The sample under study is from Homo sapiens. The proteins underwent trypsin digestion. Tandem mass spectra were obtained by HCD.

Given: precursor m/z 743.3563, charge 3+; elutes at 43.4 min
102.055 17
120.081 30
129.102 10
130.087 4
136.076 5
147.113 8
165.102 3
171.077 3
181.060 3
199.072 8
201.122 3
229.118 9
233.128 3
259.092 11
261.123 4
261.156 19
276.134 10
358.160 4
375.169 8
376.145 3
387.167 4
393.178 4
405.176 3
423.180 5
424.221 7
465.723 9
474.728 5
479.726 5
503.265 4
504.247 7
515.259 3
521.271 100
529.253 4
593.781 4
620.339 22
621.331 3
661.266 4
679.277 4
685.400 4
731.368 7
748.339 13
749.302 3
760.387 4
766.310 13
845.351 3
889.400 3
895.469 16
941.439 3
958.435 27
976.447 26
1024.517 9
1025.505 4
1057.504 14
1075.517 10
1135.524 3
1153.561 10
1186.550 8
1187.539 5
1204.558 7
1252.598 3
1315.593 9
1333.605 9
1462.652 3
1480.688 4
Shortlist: {"(ac)-SSNNPHSPIVEEFQVPYNK": 0.99}
Calculated mass: 2227.0546 Da | Error: -3.4 ppm | Backbone bonds with an ion: 11 of 18 | Protein's organism: Homo sapiens | Order taken from the database: S1-H6, P8-I9, F13-Q14
Interpreted peaks: 102.055 = a1, 120.081 = Imm-F, 129.102 = y1-H2O, 130.087 = y1-NH3, 136.076 = Imm-Y, 147.113 = y1, 199.072 = b2-H2O, 201.122 = int VE-CO, 229.118 = int VE, 233.128 = int PY-CO, 259.092 = int EE, 261.123 = int PY, 261.156 = y2, 276.134 = int FQ, 358.160 = int VEE, 375.169 = int PYN, 387.167 = int EFQ-H2O, 405.176 = int EFQ, 423.180 = b8-H2O++, 424.221 = y3, 479.726 = b9-H2O++, 503.265 = y4-H2O, 504.247 = y4-NH3, 521.271 = y4, 529.253 = b10-H2O++, 593.781 = b11-H2O++, 620.339 = y5, 661.266 = b6-H2O, 679.277 = b6, 731.368 = y6-NH3, 766.310 = b7, 845.351 = b8-H2O, 895.469 = y7, 958.435 = b9-H2O, 976.447 = b9, 1024.517 = y8, 1057.504 = b10-H2O, 1075.517 = b10, 1153.561 = y9, 1186.550 = b11-H2O, 1187.539 = b11-NH3, 1204.558 = b11, 1315.593 = b12-H2O, 1333.605 = b12, 1462.652 = b13-H2O